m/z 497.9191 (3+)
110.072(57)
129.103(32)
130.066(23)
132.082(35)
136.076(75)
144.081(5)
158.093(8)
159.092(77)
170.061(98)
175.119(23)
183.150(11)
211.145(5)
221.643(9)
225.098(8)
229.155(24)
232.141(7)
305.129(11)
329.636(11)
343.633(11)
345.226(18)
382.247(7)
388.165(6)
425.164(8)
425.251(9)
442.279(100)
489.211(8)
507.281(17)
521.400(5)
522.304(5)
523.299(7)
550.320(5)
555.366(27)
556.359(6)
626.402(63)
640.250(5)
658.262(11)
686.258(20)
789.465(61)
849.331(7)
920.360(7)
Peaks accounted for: {"y1": 175.119, "y2": 232.141, "y3": 345.226, "y4": 442.279, "y4^2": 221.643, "y5": 555.366, "y6": 626.402, "y7": 789.465, "y9^2": 507.281, "y1-NH3": 158.093, "y4-NH3": 425.251, "int LP-CO": 183.150, "int LP": 211.145, "int SH": 225.098, "int SHY": 388.165, "imm(H)": 110.072, "imm(Y)": 136.076, "imm(W)": 159.092}
Proposed sequence: WYESHYALPLGR
Reliability: 0.99
Alternative assignments: n/a
Formula: C71H98N18O18
Bonds covered: 8 of 11
From protein: Small ribosomal subunit protein eS8 (RPS8, P62241)
Location: 112-123
Taxon: Homo sapiens
Neutral mass: 1490.735 Da
Termini: one end was not made by the enzyme
Residues the ladder does not order: W1-E3, S4-H5

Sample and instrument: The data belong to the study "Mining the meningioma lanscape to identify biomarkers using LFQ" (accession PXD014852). The sample comes from Homo sapiens. Snap-frozen tissue washed in PBS, lysed in 8 M urea with sonication, trypsin digested, C18 cleanup; 1 µg peptides on nano-LC Q Exactive, 240 min gradient, label-free DDA. Sample conditions: material: brain tumor tissue; clinical group: meningioma. Proteins were digested with trypsin. Run on Q Exactive, fragmented with HCD.